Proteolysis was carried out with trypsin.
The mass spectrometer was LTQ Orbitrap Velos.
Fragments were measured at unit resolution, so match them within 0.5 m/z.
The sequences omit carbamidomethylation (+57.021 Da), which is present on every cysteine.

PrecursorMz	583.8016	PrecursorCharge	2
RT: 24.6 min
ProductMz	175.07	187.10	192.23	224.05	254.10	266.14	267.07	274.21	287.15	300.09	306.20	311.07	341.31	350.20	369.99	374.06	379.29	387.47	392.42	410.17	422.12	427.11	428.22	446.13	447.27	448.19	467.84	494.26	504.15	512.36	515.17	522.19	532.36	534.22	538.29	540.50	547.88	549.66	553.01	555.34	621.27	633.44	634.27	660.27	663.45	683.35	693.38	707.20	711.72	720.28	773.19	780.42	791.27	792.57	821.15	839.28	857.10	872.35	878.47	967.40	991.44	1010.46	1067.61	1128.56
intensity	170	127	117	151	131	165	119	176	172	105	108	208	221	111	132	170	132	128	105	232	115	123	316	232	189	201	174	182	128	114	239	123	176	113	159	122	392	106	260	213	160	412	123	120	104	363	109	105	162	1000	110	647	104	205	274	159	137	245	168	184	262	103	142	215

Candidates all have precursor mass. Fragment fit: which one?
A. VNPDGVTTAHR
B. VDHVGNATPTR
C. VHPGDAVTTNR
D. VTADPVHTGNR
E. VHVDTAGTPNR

(D)

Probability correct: 0.98
Annotation: 175.07 is y1; 254.10 is b3-H2O; 447.27 is y4; 448.19 is y8 2+; 534.22 is y10 2+; 555.34 is a6; 683.35 is y6; 720.28 is b7; 780.42 is y7; 878.47 is b9; 1067.61 is y10